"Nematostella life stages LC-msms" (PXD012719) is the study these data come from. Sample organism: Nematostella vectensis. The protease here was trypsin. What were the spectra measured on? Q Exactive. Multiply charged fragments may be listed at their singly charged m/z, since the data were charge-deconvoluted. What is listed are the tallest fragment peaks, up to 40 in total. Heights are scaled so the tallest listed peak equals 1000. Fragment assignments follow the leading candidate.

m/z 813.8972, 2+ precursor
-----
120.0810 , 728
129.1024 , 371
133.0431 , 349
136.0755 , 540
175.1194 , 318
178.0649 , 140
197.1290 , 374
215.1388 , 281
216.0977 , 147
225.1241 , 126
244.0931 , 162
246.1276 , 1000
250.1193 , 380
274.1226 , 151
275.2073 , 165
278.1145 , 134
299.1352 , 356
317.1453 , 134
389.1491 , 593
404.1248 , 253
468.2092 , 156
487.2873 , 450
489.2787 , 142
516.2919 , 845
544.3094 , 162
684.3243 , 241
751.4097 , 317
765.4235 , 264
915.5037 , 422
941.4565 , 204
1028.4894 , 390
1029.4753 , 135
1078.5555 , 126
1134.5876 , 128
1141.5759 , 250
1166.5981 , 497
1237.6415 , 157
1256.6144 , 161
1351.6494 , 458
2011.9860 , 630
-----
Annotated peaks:
- 275.2073: y2 +KK
- 487.2873: y4 +PD
- 941.4565: y7 +FFC[+57.0215]
- 1028.4894: y8 +S
- 1141.5759: y9 +L
- 1256.6144: y10 +D
- 129.1024: y1-H2O
- 684.3243: y11-NH3(2+)
- 225.1241: b2-H2O
- 468.2092: b4-H2O
- 215.1388: a2
- 120.0810: imm(F)
- 133.0431: imm(C(cam))
Candidates:
* ELQDLSFFC[+57.0215]PDKK	very high, 99%
Modified residues: carbamidomethylation on C9 | Theoretical neutral mass: 1625.7759 Da | Precursor mass error: +2.4 ppm | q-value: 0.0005 | From protein: PAT complex subunit CCDC47 (NEMVEDRAFT_v1g203929, A7RYA4) | Position in protein: 202-214 | Species: Nematostella vectensis | Precursor neutral mass: 1625.780 Da | Residues the ladder does not order: E1-Q3, F7-C9, P10-D11